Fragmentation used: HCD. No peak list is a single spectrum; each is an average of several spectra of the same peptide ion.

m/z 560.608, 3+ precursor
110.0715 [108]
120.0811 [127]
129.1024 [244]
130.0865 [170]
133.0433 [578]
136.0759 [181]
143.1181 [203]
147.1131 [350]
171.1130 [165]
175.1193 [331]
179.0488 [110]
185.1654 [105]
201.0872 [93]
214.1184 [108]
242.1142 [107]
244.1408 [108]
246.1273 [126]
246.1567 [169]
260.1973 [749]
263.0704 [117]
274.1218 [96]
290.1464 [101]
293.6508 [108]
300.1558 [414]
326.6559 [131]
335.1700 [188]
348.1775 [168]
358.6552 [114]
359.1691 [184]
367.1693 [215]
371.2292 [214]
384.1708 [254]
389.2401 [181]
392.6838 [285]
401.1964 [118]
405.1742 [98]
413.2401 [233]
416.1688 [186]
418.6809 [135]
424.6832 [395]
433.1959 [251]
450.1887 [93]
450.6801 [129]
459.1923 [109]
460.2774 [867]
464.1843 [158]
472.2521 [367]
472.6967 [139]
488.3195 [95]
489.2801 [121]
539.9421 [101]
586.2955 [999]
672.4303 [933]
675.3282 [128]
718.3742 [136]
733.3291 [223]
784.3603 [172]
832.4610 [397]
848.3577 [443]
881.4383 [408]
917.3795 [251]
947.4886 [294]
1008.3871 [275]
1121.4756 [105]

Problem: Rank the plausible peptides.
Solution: SRDLNM[+15.9949]DC[+57.0215]IVAEIK
Match confidence: confident, 99%
Also possible: n/a

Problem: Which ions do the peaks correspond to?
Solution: y1-H2O = 129.1024, y1-NH3 = 130.0865, imm C(cam) = 133.0433, internal VA-CO = 143.1181, y1 = 147.1131, internal VA = 171.1130, internal AE = 201.0872, b2 = 244.1408, internal C[+57.0215]I-CO = 246.1273, y2 = 260.1973, internal M[+15.9949]D = 263.0704, internal C[+57.0215]I = 274.1218, b5++ = 293.6508, internal VAE = 300.1558, b6-NH3++ = 358.6552, b3 = 359.1691, b6++ = 367.1693, y3-H2O = 371.2292, y3 = 389.2401, internal IVAE = 413.2401, b7-NH3++ = 416.1688, b7++ = 424.6832, y4 = 460.2774, b4 = 472.2521, b5 = 586.2955, y6 = 672.4303, b6 = 733.3291, b7-CH4SO = 784.3603, y7 = 832.4610, b7 = 848.3577, y8 = 947.4886, b8 = 1008.3871, b9 = 1121.4756

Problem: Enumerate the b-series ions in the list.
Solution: b2, b3, b4, b5, b6, b7, b8 and b9.

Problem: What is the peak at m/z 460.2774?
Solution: Ion: y4. m/z: 460.2774. Corresponds to the last 4 residues (AEIK), charge 1+.

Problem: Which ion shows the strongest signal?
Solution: That peak, m/z 586.2955, is b5: the first 5 residues (SRDLN), charge 1+.